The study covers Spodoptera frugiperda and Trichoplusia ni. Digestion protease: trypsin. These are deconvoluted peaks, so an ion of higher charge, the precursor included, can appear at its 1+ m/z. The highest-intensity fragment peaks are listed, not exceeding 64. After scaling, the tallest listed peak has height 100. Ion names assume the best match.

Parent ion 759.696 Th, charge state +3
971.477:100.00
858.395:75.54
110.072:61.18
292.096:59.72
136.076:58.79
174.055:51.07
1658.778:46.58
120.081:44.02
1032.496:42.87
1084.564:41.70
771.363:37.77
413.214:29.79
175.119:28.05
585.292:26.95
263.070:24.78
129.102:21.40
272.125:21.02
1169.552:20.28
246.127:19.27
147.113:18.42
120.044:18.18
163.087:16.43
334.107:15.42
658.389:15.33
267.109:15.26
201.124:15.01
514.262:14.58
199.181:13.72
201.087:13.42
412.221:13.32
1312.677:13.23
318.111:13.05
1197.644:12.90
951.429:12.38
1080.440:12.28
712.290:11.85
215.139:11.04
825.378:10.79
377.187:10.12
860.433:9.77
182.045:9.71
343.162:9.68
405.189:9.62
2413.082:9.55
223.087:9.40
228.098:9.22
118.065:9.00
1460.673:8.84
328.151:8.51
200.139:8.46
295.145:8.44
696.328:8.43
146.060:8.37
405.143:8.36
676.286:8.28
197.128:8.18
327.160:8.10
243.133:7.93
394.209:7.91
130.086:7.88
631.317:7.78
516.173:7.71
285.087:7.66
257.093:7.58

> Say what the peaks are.
y1	147.11
y3	413.21
y4	514.26
y5	585.29
y7	771.36
y8	858.40
y9	971.48
y10	1084.56
y11	1197.64
y12	1312.68
b3	292.10
b11	1080.44
y1-H2O	129.10
y1-NH3	130.09
y6-H2O	696.33
b3-CH4SO	228.10
b5-CH4SO	412.22
int AE	201.09
int IS	201.12
int M[Oxidation]D	263.07
int HE	267.11
int AAE	272.13
int AM[Oxidation]D	334.11
int AAEA	343.16
int AAM[Oxidation]D	405.14
immonium H	110.07

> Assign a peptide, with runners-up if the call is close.
SGM[Oxidation]LAAEAAM[Oxidation]DLIISGEATHEK (very strong)